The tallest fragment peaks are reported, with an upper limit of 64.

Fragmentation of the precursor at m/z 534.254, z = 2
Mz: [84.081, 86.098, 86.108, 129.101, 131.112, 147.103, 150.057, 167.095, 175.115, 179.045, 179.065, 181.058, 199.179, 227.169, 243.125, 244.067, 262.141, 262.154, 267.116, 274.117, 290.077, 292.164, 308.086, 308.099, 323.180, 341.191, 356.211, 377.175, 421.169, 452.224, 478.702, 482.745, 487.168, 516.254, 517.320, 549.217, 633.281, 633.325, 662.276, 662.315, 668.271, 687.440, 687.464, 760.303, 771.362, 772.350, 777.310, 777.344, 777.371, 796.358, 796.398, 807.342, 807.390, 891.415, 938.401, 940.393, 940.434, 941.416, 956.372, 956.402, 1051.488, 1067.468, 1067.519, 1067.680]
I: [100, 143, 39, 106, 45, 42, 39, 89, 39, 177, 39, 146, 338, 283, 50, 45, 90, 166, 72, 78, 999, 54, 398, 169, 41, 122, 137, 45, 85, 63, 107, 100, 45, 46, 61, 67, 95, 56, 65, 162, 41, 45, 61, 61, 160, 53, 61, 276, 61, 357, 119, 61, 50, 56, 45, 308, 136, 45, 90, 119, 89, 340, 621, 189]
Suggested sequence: KYNIGDDSR
Reliability: very likely, 90%
Mods: none | Molecular formula: C44H70N14O17 | Monoisotopic mass: 1066.5043 Da | Bonds covered: 6 of 8 | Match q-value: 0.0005 | Precursor neutral mass: 1066.493 Da
Labelled peaks: imm(K-NH3) (84.081); imm(L/I) (86.098); y_1+ (175.115); y_2+ (262.154); b_2+ (292.164); y_3+ (377.175); y_5+ (549.217); y_6+ (662.315)

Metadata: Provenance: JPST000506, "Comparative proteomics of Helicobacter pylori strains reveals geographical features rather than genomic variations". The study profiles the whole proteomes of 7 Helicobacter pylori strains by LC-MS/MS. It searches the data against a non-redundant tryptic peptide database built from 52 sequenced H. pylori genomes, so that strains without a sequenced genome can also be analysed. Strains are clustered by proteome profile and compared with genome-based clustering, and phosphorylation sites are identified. Recorded for this sample: organism: Helicobacter pylori. Digestion enzyme: trypsin.